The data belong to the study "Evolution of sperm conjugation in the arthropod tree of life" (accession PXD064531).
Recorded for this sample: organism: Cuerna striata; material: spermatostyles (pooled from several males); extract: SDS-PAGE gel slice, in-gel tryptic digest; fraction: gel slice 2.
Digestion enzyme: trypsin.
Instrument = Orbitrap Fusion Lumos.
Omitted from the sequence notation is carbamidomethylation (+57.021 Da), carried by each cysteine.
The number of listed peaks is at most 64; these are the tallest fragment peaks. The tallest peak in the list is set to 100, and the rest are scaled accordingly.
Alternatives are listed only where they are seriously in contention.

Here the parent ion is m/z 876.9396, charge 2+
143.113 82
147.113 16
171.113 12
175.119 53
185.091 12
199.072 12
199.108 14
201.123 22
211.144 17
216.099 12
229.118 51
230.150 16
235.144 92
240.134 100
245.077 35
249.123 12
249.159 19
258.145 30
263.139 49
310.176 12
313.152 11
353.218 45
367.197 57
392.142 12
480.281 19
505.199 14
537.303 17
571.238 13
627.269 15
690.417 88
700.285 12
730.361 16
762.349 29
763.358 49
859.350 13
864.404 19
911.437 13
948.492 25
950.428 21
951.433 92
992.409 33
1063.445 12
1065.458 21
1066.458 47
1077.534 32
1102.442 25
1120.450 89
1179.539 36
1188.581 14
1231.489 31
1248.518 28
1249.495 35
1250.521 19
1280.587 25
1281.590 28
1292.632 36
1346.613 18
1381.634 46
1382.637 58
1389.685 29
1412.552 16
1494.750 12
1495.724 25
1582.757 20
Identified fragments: [(147.113, "y1 +K"), (310.176, "y2 +Y"), (367.197, "y3 +G"), (480.281, "y4 +I"), (690.417, "y6 +PL"), (1077.534, "y9 +EEE"), (1292.632, "y11 +SQ"), (1389.685, "y12 +P"), (263.139, "b2 +YV"), (1188.581, "y10-NH3"), (235.144, "a2"), (313.152, "int(PSQ)"), (571.238, "int(PSQEE)")]
Call: YVTPSQEEEPLIGYK (almost certain, 99%)
Source protein: Contactin (g.39314, A0A1B6ENC1); Position in protein: 1108-1122; Order taken from the database: Y1-V2, S5-Q6, P10-L11